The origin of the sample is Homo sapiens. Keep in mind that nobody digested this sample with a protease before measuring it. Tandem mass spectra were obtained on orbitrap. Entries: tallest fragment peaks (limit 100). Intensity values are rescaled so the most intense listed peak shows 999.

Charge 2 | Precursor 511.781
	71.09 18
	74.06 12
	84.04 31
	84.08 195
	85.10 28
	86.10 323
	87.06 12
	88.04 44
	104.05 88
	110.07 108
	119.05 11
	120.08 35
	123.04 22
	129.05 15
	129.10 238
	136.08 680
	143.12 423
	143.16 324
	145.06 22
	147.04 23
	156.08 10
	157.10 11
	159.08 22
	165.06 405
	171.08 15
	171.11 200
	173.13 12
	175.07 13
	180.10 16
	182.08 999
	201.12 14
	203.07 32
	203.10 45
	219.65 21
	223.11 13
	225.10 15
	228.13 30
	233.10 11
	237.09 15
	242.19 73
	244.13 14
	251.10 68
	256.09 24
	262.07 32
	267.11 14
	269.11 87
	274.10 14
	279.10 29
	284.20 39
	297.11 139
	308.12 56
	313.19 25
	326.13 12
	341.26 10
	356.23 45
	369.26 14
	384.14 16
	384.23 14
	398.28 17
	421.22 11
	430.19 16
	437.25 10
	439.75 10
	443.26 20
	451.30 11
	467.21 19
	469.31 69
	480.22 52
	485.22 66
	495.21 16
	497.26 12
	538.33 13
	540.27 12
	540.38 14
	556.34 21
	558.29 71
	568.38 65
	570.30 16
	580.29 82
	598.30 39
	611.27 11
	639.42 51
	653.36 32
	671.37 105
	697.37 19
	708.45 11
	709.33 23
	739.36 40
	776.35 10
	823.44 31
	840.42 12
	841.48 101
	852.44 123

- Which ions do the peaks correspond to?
  84.08 -> Imm-K-NH3 | 86.10 -> Imm-L/I | 88.04 -> Imm-D | 129.10 -> int GV-CO | 136.08 -> Imm-Y | 143.12 -> a2 | 157.10 -> int GV | 159.08 -> int AS | 171.11 -> b2 | 175.07 -> int SD-CO | 182.08 -> y1 | 203.07 -> int SD | 228.13 -> int GVA | 242.19 -> int LK | 256.09 -> int ASD-H2O | 274.10 -> int ASD | 279.10 -> y2-H2O | 284.20 -> b3 | 297.11 -> y2 | 356.23 -> int KGVA | 384.14 -> y3 | 398.28 -> int VLKG | 451.30 -> b5-H2O | 469.31 -> b5 | 568.38 -> b6 | 611.27 -> y6 | 639.42 -> b7 | 708.45 -> b8-H2O | 739.36 -> y7 | 841.48 -> b9 | 852.44 -> y8

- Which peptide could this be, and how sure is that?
  1) AVLKGVASDY, very strong

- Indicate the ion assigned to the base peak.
  That's y1 at m/z 182.08, in other words the last residue (Y), charge 1+.

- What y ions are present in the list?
  y1, y2, y3, y6, y7 and y8.